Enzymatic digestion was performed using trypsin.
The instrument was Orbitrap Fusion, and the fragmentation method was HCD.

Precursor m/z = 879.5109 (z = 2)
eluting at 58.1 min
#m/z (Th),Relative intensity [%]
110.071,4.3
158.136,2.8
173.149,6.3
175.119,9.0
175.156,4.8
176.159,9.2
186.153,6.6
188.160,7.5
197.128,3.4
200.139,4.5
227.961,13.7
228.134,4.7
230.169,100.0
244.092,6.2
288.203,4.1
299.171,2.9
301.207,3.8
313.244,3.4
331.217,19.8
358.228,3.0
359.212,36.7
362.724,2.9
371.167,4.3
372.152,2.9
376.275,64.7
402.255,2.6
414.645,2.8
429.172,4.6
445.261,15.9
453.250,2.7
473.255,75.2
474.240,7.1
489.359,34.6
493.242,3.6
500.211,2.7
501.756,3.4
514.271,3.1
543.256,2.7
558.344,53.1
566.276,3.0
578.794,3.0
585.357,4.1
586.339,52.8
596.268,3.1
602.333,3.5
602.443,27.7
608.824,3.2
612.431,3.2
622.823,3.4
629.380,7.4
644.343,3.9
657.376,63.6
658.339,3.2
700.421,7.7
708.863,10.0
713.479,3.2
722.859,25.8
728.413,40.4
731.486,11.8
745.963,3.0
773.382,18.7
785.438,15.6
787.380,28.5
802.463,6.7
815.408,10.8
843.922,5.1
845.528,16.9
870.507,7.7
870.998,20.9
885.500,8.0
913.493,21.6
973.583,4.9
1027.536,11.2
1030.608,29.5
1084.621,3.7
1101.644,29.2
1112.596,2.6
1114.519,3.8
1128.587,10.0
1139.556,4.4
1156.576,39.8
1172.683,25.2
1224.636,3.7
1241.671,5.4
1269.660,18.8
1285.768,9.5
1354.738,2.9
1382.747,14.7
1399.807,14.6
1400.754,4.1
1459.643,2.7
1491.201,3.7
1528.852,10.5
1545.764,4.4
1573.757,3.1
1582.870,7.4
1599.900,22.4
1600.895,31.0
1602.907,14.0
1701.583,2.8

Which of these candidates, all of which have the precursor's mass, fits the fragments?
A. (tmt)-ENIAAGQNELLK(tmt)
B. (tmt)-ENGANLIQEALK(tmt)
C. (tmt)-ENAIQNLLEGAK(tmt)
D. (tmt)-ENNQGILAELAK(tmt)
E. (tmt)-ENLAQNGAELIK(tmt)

Final answer: A, (tmt)-ENIAAGQNELLK(tmt). Matched fragment ions of the b and y series: 22 for A, 9 for B, 11 for C, 7 for D and 19 for E.

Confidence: firm
Peak annotations: 200.139 [int NI-CO], 228.134 [int NI], 230.169 [whole tag], 244.092 [int NE], 299.171 [int NIA], 331.217 [a1], 359.212 [b1], 371.167 [int AGQN], 372.152 [int QNE], 376.275 [y1], 429.172 [int GQNE], 445.261 [a2], 473.255 [b2], 489.359 [y2], 558.344 [a3], 586.339 [b3], 602.443 [y3], 629.380 [a4], 657.376 [b4], 700.421 [a5], 713.479 [y4-H2O], 728.413 [b5], 731.486 [y4], 785.438 [b6], 845.528 [y5], 870.507 [parent-H2O²⁺], 870.998 [parent-NH3²⁺], 885.500 [a7], 913.493 [b7], 973.583 [y6], 1027.536 [b8], 1030.608 [y7], 1084.621 [y8-NH3], 1101.644 [y8], 1128.587 [a9], 1139.556 [b9-NH3], 1156.576 [b9], 1172.683 [y9], 1241.671 [a10], 1269.660 [b10], 1285.768 [y10], 1382.747 [b11], 1399.807 [y11]